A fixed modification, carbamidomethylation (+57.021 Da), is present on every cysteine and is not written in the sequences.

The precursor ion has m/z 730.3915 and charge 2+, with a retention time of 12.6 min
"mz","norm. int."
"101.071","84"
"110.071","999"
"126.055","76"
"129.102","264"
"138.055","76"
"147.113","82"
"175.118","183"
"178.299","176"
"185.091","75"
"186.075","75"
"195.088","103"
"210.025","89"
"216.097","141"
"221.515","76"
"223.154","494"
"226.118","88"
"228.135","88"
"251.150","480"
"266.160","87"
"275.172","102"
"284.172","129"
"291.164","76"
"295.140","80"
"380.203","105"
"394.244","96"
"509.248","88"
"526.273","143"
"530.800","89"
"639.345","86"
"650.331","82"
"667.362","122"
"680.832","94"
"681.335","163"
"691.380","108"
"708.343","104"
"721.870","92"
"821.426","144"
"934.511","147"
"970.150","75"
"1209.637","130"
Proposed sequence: HLGGSQQLLHNKQ
Est. probability: 0.80
Peaks accounted for:
immonium Q 101.071
immonium H 110.071
int. SQ 216.097
a2 223.154
int. LGG 228.135
b2 251.150
y2 275.172
int. HNK 380.203
y4-17 509.248
y4 526.273
b7 708.343
b8 821.426
b9 934.511
y11 1209.637

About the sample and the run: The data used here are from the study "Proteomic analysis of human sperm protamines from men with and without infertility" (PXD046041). Sample from Homo sapiens. Experimental condition: material: sperm; extract: acid-extracted protamines, gel bands of protamine 1 and 2. Peptides were generated by digestion with trypsin. Spectrometer: Orbitrap Fusion Lumos.